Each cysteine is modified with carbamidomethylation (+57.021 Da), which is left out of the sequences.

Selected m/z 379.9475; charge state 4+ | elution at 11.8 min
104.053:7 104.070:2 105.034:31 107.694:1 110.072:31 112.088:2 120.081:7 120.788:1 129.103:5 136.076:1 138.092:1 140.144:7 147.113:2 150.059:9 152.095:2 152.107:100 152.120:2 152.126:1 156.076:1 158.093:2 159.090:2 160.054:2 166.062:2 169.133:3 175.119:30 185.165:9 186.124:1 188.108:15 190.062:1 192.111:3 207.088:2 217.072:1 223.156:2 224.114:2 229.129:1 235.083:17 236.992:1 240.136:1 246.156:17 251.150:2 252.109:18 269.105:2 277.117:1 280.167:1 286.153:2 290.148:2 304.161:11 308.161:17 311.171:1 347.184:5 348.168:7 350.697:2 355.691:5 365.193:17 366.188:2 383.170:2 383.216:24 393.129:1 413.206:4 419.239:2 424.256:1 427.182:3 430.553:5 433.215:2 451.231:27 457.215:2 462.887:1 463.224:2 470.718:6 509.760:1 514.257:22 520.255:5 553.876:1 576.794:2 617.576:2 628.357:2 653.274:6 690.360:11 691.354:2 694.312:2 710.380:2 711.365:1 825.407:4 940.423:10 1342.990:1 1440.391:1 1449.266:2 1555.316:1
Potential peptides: {"LNHLVDDK[+68.0262]MHAR": 0.99}
PTMs: crotonylation on K8; Elemental formula: C65H105N21O19S; Calculated mass: 1515.7616 Da; Explained intensity: 37%; Bond coverage: 10 of 11; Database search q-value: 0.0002; Observed mass: 1515.761 Da; Order not fixed by the main ion series: L1-N2
Explained peaks: 110.072: immonium H, 175.119: y1, 383.216: y3, 514.257: y4, 365.193: b3, 246.156: y2, 940.423: y7, 348.168: b3-NH3, 104.053: immonium M, 470.718: y7(2+), 520.255: y8(2+), 430.553: y10(3+), 347.184: b3-H2O, 355.691: y5(2+), 413.206: y6(2+), 825.407: y6, 192.111: y3(2+), 427.182: DDK[+68.0262] internal, 112.088: immonium R-NH3, 366.188: y3-NH3, 576.794: y9(2+), 158.093: y1-NH3, 710.380: y5, 229.129: y2-NH3, 280.167: b5-H2O(2+)

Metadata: The sample comes from Escherichia coli. Sample conditions: material: whole-cell protein; genotype: wild type; extract: crotonyl-lysine peptide enrichment. Digestion of the proteins employed trypsin. How were the spectra acquired? On Q Exactive, using HCD.